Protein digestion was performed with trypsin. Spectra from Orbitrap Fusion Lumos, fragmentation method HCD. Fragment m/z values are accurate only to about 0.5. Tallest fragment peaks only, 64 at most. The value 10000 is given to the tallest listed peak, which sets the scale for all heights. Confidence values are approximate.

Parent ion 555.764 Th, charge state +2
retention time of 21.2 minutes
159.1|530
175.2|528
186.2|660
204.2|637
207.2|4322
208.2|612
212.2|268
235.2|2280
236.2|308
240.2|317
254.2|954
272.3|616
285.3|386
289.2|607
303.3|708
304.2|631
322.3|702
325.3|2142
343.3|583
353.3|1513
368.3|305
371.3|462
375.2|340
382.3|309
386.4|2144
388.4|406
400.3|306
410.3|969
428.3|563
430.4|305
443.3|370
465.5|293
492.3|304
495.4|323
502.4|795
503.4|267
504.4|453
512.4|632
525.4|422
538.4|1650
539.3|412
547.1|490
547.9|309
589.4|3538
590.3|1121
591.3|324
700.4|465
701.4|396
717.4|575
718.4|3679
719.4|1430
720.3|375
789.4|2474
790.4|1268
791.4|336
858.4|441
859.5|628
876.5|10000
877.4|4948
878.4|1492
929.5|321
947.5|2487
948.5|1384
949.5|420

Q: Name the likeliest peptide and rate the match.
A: {"YASAESNVNR": "99%"}

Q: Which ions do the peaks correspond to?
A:
- 175.2: y1
- 207.2: a2
- 235.2: b2
- 272.3: y2-NH3
- 289.2: y2
- 322.3: b3
- 371.3: y3-NH3
- 375.2: b4-H2O
- 386.4: y7-H2O^2
- 388.4: y3
- 502.4: y4
- 503.4: y4 iso1
- 504.4: b5-H2O
- 589.4: y5
- 590.3: y5 iso1
- 700.4: y6-H2O
- 718.4: y6
- 719.4: y6 iso1
- 789.4: y7
- 790.4: y7 iso1
- 858.4: y8-H2O
- 859.5: y8-NH3
- 876.5: y8
- 877.4: y8 iso1
- 929.5: y9-H2O
- 947.5: y9
- 948.5: y9 iso1